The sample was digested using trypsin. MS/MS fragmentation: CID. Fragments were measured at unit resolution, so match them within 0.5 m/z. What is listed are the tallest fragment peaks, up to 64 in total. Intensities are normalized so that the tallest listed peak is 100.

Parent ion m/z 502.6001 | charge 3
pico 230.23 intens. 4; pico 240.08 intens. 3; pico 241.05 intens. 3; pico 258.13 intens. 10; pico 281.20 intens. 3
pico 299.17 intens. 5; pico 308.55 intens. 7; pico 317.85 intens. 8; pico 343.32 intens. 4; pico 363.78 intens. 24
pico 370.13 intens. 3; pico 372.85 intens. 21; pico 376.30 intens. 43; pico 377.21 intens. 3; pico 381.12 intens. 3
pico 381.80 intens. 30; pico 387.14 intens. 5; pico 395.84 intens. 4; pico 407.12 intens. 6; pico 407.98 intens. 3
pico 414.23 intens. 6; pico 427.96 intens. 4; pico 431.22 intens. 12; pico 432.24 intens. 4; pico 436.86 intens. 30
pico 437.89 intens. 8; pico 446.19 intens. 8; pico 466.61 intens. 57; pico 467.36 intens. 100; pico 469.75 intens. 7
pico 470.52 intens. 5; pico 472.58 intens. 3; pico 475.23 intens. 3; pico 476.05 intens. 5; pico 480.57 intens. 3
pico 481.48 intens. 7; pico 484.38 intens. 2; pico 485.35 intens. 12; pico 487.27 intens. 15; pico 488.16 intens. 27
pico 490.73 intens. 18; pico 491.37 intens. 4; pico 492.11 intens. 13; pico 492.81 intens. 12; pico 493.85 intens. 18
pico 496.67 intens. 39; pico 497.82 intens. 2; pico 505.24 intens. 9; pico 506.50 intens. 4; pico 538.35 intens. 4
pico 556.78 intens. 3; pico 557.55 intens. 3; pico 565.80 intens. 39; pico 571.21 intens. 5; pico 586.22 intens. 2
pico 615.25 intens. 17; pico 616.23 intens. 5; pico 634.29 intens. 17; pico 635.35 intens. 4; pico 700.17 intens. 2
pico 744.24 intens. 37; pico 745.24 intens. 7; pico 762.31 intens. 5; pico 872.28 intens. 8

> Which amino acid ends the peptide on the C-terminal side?
That is lysine (K).

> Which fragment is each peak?
| m/z | ion |
|---|---|
| 376.30 | y(1)+ +K[TMT6plex] |
| 505.24 | y(2)+ +E |
| 634.29 | y(3)+ +E |
| 762.31 | y(4)+ +Q |
| 381.80 | y(4)++ |
| 446.19 | y(5)++ +E |
| 538.35 | y(7)++ +PS |
| 431.22 | b(2)+ +[TMT6plex]-SN |
| 615.25 | b(4)+ +PS |
| 744.24 | b(5)+ +E |
| 872.28 | b(6)+ +Q |
| 436.86 | b(6)++ |
| 565.80 | b(8)++ +EE |
| 487.27 | y(2)-H2O+ |
| 488.16 | y(2)-NH3+ |
| 363.78 | b(5)-H2O++ |
| 492.11 | b(7)-H2O++ |
| 372.85 | b(5)++ or y(4)-H2O++ |
| 496.67 | precursor-H2O+++ |
| 377.21 | y(1)+ 13C |
| 432.24 | b(2)+ 13C |
| 635.35 | y(3)+ 13C |
| 745.24 | b(5)+ 13C |

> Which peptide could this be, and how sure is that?
- [TMT6plex]-SNPSEQEEK[TMT6plex] - confident

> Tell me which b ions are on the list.
b2, b4, b5, b6 and b8.

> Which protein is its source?
DnaJ homolog subfamily C member 3 (Dnajc3, Q91YW3), residues 134 to 142.

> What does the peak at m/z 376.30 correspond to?
That's y(1)+ at m/z 376.30, in other words the last residue (K), charge 1+.